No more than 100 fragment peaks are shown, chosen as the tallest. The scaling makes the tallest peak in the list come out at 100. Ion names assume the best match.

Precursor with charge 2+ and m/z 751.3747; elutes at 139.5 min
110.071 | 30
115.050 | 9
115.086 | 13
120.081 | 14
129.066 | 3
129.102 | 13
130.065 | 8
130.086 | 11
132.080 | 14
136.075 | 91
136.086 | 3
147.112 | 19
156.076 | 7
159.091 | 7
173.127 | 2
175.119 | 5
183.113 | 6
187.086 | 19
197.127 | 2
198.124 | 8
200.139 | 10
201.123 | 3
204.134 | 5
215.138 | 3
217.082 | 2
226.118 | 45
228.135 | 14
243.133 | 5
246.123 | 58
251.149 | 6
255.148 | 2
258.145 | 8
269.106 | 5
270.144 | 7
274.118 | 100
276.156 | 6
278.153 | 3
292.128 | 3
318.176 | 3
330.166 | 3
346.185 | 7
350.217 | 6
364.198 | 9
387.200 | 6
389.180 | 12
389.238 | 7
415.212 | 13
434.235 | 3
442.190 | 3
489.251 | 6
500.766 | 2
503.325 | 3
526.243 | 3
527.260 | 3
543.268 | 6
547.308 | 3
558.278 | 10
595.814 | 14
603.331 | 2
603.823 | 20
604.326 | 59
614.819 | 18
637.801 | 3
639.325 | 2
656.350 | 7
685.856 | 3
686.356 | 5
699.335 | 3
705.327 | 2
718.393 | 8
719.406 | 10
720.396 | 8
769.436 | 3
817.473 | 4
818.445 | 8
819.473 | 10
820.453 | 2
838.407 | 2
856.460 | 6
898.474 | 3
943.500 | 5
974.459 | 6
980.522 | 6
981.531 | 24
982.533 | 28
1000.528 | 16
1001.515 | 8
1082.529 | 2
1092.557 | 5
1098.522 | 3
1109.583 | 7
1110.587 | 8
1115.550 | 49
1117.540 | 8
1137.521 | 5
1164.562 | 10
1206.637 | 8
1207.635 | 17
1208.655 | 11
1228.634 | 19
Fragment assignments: 147.112: y1 +K, 278.153: y2 +M, 415.212: y3 +H, 543.268: y4 +Q, 656.350: y5 +L, 769.436: y6 +L, 856.460: y7 +S, 943.500: y8 +S, 1000.528: y9 +G, 500.766: y9++, 1115.550: y10 +N(+0.98), 558.278: y10++, 1228.634: y11 +L, 614.819: y11++, 274.118: b2 +SW, 387.200: b3 +L, 129.102: y1-H2O, 130.086: y1-NH3, 526.243: y4-NH3, 639.325: y5-NH3, 1098.522: y10-NH3, 246.123: a2, 110.071: imm(H), 159.091: imm(W)
Leading candidate: SWLN(+0.98)GSSLLQHMK
P(correct): 0.99
Other candidates: n/a
Intensity explained: 36%; Bonds covered: 11 of 12; From protein: F-box/LRR-repeat protein 18 (FBXL18, Q96ME1); Protein positions: 300-312; Taxon: Homo sapiens; Observed mass: 1500.735 Da; Order taken from the database: S1-W2

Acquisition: Source organism: Homo sapiens. Enzyme used for proteolysis: trypsin. Ion dissociation was performed by HCD.